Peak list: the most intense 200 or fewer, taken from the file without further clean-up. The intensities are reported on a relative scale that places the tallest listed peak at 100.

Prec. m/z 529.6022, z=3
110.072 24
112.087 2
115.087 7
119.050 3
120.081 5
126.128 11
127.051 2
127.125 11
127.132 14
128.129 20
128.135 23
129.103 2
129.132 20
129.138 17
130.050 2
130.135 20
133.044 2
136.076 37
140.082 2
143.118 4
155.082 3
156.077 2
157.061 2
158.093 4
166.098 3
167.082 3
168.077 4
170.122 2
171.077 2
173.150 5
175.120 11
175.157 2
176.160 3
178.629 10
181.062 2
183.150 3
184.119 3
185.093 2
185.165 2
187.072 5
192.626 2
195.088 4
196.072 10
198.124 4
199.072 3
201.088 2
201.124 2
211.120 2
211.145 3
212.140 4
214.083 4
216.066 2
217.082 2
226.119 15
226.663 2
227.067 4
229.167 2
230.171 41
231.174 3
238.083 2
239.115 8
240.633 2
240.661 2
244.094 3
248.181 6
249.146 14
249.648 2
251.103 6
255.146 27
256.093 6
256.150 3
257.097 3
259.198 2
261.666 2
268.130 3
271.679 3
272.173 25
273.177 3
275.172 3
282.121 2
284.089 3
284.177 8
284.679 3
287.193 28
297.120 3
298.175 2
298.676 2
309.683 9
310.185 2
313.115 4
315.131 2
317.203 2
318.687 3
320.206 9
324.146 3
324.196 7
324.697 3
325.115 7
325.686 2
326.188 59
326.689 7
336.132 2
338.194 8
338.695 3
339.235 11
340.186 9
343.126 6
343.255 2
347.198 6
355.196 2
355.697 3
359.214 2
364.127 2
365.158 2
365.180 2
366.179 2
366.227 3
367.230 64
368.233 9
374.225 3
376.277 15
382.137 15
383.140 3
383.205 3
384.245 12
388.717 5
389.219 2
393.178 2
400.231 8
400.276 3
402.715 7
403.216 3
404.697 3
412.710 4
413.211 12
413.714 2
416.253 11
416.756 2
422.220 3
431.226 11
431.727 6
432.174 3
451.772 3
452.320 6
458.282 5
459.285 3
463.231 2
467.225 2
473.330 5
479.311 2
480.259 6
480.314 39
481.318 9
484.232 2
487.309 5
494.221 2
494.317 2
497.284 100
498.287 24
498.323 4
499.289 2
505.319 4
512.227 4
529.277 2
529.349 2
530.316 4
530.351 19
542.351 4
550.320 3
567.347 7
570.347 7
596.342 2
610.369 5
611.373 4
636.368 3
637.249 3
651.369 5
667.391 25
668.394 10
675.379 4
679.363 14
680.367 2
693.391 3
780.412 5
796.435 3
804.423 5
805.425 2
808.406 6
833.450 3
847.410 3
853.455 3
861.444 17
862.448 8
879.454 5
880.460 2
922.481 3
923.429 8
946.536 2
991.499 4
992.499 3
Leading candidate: [+229.1629]-HLSS[+79.9663]GEGLPQPR (98%)
Share of listed intensity explained: 50%
Bonds covered: 11 of 11
Protein: Neural proliferation differentiation and control protein 1 (Npdc1, Q64322)
Taxon: Mus musculus
Order not fixed by the main ion series: none
Explained peaks: y1 +R = 175.120, y2 +P = 272.173, y3 +Q = 400.231, y4 +P = 497.284, y4^2+ = 249.146, y5 +L = 610.369, y6 +G = 667.391, y7 +E = 796.435, y8 +G = 853.455, b1 +[+229.1629]-H = 367.230, b1^2+ = 184.119, b2 +L = 480.314, b2^2+ = 240.661, b3 +S = 567.347, b3^2+ = 284.177, y1-NH3 = 158.093, y2-NH3 = 255.146, y3-NH3 = 383.205, y4-NH3 = 480.259, y4-NH3^2+ = 240.633, y6-NH3^2+ = 325.686, y9-H3PO4 = 922.481, b3-H2O^2+ = 275.172, b4-H3PO4 = 636.368, b4-H3PO4^2+ = 318.687, b5-H3PO4 = 693.391, b5-H3PO4^2+ = 347.198, b7-H3PO4 = 879.454, a1 = 339.235, a2 = 452.320, internal LP-CO = 183.150, internal GE = 187.072, internal PQ-CO = 198.124, internal LS = 201.124, internal LP = 211.145, internal PQ = 226.119, internal GEG = 244.094, immonium H = 110.072, immonium R-NH3 = 112.087, whole tag = 230.171, reporter ion = 126.128, reporter ion = 127.125, reporter ion = 127.132, reporter ion = 128.129, reporter ion = 128.135, reporter ion = 129.132, reporter ion = 129.138, reporter ion = 130.135, whole tag 13C = 231.174, y4^2+ 13C = 249.648, y2-NH3 13C = 256.150, y2 13C = 273.177, b3^2+ 13C = 284.679, b1 13C = 368.233, b2 13C = 481.318, y4 13C = 498.287, y4 13C2 = 499.289, y6 13C = 668.394, b7-H3PO4 13C = 880.460

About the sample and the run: This sample is of Mus musculus origin. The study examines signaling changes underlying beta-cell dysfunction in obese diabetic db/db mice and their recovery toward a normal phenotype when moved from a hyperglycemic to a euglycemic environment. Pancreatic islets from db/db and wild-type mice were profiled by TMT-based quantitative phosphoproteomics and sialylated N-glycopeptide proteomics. Sample conditions: strain: C57BL/6J; material: pancreatic islets.